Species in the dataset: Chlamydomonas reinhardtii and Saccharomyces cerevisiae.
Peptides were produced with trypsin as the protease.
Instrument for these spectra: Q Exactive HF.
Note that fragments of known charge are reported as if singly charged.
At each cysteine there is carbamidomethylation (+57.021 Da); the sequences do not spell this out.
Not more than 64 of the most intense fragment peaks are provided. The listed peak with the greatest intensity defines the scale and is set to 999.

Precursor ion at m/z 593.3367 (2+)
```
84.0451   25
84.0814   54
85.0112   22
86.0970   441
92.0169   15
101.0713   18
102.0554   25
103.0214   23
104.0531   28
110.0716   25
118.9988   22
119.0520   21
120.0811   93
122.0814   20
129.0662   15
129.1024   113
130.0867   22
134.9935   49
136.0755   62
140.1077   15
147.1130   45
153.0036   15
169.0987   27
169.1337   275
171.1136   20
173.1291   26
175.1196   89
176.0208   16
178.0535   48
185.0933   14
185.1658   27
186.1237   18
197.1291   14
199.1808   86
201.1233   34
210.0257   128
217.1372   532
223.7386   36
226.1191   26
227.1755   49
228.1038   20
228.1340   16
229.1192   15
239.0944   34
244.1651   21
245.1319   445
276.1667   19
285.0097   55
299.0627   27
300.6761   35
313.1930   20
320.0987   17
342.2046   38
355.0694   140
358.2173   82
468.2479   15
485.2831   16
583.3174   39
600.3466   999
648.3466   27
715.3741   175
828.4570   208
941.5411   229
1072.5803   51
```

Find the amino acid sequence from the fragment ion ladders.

Neutral mass 1184.659 Da (precursor m/z 593.3367, 2+).

y series (read from the C-terminus; start 19.018, water plus a proton):
y1 175.1196: +156.1018 = R
y2 276.1667: +101.0471 = T
y(n) 600.3466: +324.1799 = a gap (residues unknown)
y(n) 715.3741: +115.0275 = D
y(n) 828.4570: +113.0829 = L/I
y(n) 941.5411: +113.0841 = L/I
y(n) 1072.5803: +131.0392 = M
Step from the last y ion to MH+: 113.09 = L/I

b series read N-terminus first; origin at a proton (1.007):
b2 245.1319: +244.1246 = a gap, perhaps F + P, or L/I + M
b3 358.2173: +113.0854 = L/I

Putting the steps together: LMLLD[gap 324.1799]TR. This is not a full sequence. I and L are not distinguished.

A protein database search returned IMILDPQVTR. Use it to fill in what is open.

324.1799 Da is PQV, whose residues add up to 324.180.
Total: 1184.659 Da calculated, 1184.659 Da from the precursor.

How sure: firm, 99%
Explained peaks:
- immonium Q-NH3, 84.0451
- immonium L/I, 86.0970
- immonium Q, 101.0713
- immonium M, 104.0531
- int(VT-CO), 173.1291
- y1, 175.1196
- int(IL-CO), 199.1808
- int(VT), 201.1233
- a2, 217.1372
- int(PQ), 226.1191
- int(IL), 227.1755
- int(QV), 228.1340
- int(LD), 229.1192
- b2, 245.1319
- y2, 276.1667
- y5++, 300.6761
- int(ILD), 342.2046
- b3, 358.2173
- y4-H2O, 485.2831
- y5-NH3, 583.3174
- y5, 600.3466
- y6, 715.3741
- y7, 828.4570
- y8, 941.5411
- y9, 1072.5803